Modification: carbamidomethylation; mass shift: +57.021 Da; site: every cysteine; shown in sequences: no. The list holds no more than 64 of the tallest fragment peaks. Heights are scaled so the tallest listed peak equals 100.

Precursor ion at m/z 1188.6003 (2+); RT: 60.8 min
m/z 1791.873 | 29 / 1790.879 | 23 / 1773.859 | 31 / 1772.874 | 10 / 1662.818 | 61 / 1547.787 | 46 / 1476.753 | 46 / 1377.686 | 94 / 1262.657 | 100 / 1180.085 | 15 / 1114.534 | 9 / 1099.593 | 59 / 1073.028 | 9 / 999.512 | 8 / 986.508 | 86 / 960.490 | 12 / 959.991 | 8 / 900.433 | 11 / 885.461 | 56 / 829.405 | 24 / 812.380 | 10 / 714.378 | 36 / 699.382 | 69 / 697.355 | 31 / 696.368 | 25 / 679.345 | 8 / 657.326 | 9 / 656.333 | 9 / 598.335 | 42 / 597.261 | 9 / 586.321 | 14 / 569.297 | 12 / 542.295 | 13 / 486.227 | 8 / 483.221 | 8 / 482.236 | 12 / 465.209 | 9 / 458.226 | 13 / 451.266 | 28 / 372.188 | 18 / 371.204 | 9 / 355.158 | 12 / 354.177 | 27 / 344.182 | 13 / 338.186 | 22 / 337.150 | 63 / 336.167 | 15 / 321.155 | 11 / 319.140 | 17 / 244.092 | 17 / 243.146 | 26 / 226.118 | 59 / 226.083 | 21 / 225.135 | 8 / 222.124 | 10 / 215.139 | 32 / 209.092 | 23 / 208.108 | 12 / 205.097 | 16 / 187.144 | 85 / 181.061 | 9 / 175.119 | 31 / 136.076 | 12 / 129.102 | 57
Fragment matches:
- 136.076: imm(Y)
- 175.119: y1+
- 187.144: a2+
- 215.139: b2+
- 226.083: int EN-H2O
- 243.146: int NK
- 244.092: int EN
- 321.155: y2-NH3+
- 338.186: y2+
- 344.182: b3+
- 354.177: int ENK-H2O
- 371.204: int NKQ
- 372.188: int ENK
- 451.266: y3+
- 458.226: b4+
- 569.297: b5-NH3+
- 586.321: b5+
- 598.335: y4+
- 696.368: b6-H2O+
- 697.355: b6-NH3+
- 699.382: y5+
- 714.378: b6+
- 812.380: b7-NH3+
- 829.405: b7+
- 885.461: y6+
- 959.991: y15++
- 960.490: y15++ 13C
- 986.508: y7+
- 999.512: b9+
- 1099.593: y8+
- 1114.534: b10+
- 1180.085: parent-NH3++
- 1262.657: y9+
- 1377.686: y10+
- 1476.753: y11+
- 1547.787: y12+
- 1662.818: y13+
- 1772.874: y14-H2O+
- 1773.859: y14-NH3+
- 1790.879: y14+
- 1791.873: y14+ 13C
Peptide call: TIENKQDAVDYLTWTFLYR - 99%
Chemical formula: C110H162N26O33; Error: +2.6 ppm; Share of listed intensity explained: 77%; Taxon: Homo sapiens; Measured neutral mass: 2375.186 Da; Stretches of unproven order: T1-I2

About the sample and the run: Origin (species): Homo sapiens. Digested with trypsin. Ions fragmented via HCD.